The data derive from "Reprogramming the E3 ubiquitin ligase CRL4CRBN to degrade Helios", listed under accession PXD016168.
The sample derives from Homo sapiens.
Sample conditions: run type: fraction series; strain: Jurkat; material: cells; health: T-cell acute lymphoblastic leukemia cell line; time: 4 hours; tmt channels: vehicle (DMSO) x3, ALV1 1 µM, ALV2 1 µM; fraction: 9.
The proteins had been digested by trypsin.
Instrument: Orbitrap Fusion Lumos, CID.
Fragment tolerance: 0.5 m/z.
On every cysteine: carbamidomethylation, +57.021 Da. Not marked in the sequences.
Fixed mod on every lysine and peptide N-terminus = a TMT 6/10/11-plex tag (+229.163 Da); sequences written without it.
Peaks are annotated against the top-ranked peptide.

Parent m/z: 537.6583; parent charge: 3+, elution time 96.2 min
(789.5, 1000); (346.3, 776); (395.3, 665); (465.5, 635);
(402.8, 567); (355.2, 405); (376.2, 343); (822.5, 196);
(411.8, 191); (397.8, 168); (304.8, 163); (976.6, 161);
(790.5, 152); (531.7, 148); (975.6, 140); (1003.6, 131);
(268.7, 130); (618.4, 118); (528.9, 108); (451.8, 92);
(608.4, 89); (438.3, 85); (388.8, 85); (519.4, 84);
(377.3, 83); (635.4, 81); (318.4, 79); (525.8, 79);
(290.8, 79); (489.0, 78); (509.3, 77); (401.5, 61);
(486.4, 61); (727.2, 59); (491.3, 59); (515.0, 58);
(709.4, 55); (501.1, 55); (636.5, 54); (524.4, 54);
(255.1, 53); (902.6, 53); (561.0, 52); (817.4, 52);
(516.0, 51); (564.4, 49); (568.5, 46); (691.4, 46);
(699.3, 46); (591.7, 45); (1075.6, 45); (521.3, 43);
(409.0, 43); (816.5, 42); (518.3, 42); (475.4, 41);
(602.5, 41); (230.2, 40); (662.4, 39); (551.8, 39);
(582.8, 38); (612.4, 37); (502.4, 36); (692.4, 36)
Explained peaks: 564.4 [y4] | 789.5 [y6] | 395.3 [y6(2+)] | 902.6 [y7] | 451.8 [y7(2+)] | 1003.6 [y8] | 502.4 [y8(2+)] | 551.8 [y9(2+)] | 438.3 [b2] | 509.3 [b3] | 608.4 [b4] | 304.8 [b4(2+)] | 709.4 [b5] | 355.2 [b5(2+)] | 822.5 [b6] | 411.8 [b6(2+)] | 524.4 [b8(2+)] | 662.4 [b10(2+)] | 491.3 [b3-18] | 691.4 [b5-18] | 402.8 [b6-18(2+)] | 531.7 [p-18(3+)] | 790.5 [y6 iso1]
Match: AHAVTLPQYLIR
Estimated confidence: very strong, 99%
Mods: only the fixed ones | Formula: C72[13C]4H124N19[15N]O18 | Precursor mass error: +1.5 ppm | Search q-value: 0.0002 | Protein: Protein tyrosine phosphatase domain-containing protein 1 (PTPDC1, A2A3K4) | Protein positions: 258-269 | Neutral mass: 1609.953 Da